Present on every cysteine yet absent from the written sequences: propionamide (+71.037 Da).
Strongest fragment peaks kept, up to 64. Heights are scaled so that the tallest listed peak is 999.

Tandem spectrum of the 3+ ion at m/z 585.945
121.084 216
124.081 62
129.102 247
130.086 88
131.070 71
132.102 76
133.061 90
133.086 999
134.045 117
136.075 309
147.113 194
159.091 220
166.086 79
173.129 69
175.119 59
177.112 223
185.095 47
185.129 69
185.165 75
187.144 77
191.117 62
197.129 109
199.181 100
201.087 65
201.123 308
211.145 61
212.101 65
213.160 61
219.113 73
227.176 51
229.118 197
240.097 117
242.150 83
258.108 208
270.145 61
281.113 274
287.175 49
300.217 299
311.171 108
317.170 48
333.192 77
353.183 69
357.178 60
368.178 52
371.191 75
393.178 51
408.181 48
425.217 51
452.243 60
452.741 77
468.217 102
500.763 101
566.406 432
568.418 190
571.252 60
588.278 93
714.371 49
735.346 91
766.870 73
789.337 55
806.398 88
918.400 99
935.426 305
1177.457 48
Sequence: NPVNYFAEVEQIAFD
How sure: 50%
Other possibilities: NPVNYFAEVEQLAFD - 50%
These differ only by I and L, which have the same mass.
Fragment ions for the first candidate: 134.045 y1 | 281.113 y2 | 212.101 b2 | 311.171 b3 | 425.217 b4 | 588.278 b5 | 735.346 b6 | 935.426 b8 | 571.252 b5-NH3 | 918.400 b8-NH3 | 353.183 int EQI-H2O | 357.178 int VEQ | 371.191 int EQI | 136.075 Y immonium

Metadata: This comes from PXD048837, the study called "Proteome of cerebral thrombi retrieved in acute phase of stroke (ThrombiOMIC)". The sample analysed here came from Homo sapiens. Sample details: material: cerebral thrombus; clinical group: acute ischemic stroke with large vessel occlusion; treatment: mechanical thrombectomy; extract: gel portion 130-40 kDa, in-gel tryptic digest. Digestion of the proteins employed trypsin. The instrument was Q Exactive, and the fragmentation method was HCD.